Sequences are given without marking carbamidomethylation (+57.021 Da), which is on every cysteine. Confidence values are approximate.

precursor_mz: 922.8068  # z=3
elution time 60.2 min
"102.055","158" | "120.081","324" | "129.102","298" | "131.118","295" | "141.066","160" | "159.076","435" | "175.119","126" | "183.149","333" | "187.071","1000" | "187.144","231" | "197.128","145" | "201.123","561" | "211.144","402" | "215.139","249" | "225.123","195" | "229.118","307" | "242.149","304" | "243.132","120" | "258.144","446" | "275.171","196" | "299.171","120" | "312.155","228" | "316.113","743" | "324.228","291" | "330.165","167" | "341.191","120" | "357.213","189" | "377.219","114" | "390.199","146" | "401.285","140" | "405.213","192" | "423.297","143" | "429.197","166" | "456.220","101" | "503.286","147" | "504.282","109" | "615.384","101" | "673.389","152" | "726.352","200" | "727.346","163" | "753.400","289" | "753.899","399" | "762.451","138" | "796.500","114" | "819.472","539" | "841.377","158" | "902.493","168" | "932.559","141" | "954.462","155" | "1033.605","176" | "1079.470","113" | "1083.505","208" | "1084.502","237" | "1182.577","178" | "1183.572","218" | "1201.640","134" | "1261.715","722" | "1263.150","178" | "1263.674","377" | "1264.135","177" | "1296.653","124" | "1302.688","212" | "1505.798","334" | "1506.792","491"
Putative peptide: LQGPGTYDYLDKITGELTQGILDAGK (good, 90%)
Modifications: none | Formula: C123H196N30O42 | Intensity explained: 18% | Bond coverage: 9 of 25 | Precursor neutral mass: 2765.399 Da | Residues the ladder does not order: L1-Q2, P4-I13, G15-L17, T18-Q19, G20-I21, A24-K26
Assigned peaks: imm. E 102.055, y1-H2O 129.102, b2-NH3 225.123, b2 242.149, y3-NH3 258.144, y3 275.171, b3 299.171, y4 390.199, y5 503.286, y7 673.389, y9 902.493, y12 1201.640, y24(2+) 1263.150, y13 1302.688

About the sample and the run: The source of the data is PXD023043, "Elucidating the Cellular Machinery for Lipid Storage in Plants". The sample was prepared from Nicotiana benthamiana. Recorded for this sample: material: leaf GFP affinity capture eluate; extract: GFP-Trap pull-down, in-gel trypsin digest. Digest: trypsin. Recorded on Q Exactive.